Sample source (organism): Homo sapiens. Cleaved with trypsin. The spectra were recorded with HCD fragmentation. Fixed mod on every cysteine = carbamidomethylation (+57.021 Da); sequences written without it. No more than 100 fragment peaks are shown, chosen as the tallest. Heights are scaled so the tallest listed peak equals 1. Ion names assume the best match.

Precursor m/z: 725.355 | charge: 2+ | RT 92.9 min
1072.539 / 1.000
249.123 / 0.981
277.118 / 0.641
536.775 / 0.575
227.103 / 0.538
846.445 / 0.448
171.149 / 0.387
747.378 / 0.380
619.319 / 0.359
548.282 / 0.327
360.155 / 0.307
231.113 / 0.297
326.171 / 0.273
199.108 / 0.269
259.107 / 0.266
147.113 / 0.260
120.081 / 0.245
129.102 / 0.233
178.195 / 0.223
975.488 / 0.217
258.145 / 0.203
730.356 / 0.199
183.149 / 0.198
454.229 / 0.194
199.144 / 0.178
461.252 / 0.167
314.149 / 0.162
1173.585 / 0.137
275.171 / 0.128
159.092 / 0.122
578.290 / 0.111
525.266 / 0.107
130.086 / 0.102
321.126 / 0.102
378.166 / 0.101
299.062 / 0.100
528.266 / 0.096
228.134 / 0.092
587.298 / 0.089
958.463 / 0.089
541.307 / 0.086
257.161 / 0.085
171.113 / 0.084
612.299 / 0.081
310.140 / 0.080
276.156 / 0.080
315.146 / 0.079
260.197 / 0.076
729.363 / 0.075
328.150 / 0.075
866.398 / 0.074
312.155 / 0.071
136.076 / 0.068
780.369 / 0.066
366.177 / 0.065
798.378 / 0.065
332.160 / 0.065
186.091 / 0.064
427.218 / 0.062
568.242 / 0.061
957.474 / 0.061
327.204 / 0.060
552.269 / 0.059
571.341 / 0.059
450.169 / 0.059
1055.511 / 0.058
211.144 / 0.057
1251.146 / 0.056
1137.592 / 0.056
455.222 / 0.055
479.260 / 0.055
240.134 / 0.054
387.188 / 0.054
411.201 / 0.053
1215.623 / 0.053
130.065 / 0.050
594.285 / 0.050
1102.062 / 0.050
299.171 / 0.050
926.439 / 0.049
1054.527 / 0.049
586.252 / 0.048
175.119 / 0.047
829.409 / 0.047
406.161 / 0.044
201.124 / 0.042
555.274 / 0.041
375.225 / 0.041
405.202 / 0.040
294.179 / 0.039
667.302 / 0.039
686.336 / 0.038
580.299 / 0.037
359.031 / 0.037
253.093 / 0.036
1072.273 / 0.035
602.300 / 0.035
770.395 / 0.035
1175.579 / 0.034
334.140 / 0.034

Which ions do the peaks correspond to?
* 147.113 = y_1 +K
* 275.171 = y_2 +Q
* 461.252 = y_3 +W
* 548.282 = y_4 +S
* 619.319 = y_5 +A
* 747.378 = y_6 +Q
* 846.445 = y_7 +V
* 975.488 = y_8 +E
* 1072.539 = y_9 +P
* 536.775 = y_9²⁺
* 1173.585 = y_10 +T
* 587.298 = y_10²⁺
* 277.118 = b_2 +EF
* 378.166 = b_3 +T
* 129.102 = y_1-H2O
* 130.086 = y_1-NH3
* 257.161 = y_2-H2O
* 258.145 = y_2-NH3
* 729.363 = y_6-H2O
* 730.356 = y_6-NH3
* 957.474 = y_8-H2O
* 958.463 = y_8-NH3
* 1054.527 = y_9-H2O
* 1055.511 = y_9-NH3
* 528.266 = y_9-NH3²⁺
* 578.290 = y_10-H2O²⁺
* 259.107 = b_2-H2O
* 360.155 = b_3-H2O
* 586.252 = b_5-H2O
* 249.123 = a_2
* 171.113 = internal TP-CO
* 199.108 = internal TP
* 227.103 = internal PE
* 228.134 = internal VQ
* 299.171 = internal VQA
* 310.140 = internal TPE-H2O
* 315.146 = internal WQ
* 326.171 = internal PEV
* 328.150 = internal TPE
* 427.218 = internal TPEV
* 454.229 = internal PEVQ
* 525.266 = internal PEVQA
* 612.299 = internal PEVQAS
* 120.081 = Imm-F
* 159.092 = Imm-W

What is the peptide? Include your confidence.
EFTPEVQASWQK
Certainty: 0.99
Lower-ranked matches: none